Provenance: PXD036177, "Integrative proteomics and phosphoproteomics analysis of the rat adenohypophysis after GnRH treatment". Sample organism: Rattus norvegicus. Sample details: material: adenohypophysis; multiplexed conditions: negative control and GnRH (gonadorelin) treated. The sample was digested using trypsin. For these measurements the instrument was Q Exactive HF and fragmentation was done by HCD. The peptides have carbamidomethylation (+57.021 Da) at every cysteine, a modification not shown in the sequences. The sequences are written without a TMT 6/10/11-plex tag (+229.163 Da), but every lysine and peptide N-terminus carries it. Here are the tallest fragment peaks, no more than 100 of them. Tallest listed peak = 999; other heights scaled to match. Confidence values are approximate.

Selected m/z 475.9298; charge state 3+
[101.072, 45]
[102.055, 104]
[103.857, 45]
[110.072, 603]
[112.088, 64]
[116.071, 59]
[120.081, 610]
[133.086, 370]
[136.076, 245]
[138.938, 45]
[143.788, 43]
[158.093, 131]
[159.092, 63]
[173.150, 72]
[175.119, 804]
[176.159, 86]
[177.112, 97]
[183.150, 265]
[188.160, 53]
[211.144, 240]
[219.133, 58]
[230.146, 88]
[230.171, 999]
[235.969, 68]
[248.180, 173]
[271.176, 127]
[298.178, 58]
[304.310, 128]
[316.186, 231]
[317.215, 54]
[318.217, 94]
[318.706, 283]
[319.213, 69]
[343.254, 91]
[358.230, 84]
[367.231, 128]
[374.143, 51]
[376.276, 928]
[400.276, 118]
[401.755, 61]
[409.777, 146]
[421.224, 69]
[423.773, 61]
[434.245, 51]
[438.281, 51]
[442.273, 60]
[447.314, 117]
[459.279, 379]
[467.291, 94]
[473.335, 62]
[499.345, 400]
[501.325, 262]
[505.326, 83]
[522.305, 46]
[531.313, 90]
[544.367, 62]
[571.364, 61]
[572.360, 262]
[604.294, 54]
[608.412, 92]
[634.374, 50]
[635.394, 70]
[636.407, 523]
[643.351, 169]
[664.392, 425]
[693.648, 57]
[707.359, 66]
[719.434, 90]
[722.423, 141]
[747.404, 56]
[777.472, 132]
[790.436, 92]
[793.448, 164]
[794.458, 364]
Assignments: 101.072 -> imm Q, 112.088 -> imm R-17, 120.081 -> imm F, 158.093 -> y1-17, 175.119 -> y1, 230.171 -> tag ion, 358.230 -> b1, 421.224 -> y3, 459.279 -> b2, 544.367 -> a3, 572.360 -> b3, 643.351 -> y6-64, 707.359 -> y6, 719.434 -> b4
ID: QTLFASQVM[Oxidation]R
Estimated confidence: 0.95
Elemental formula: C59[13C]4H105N16[15N]O18S
Theoretical neutral mass: 1424.7649 Da
Precursor error: +1.9 ppm
Matched intensity: 30%
Cleavages seen: 6 of 9
Protein match: Cytosolic purine 5'-nucleotidase (Nt5c2, D3ZMY7)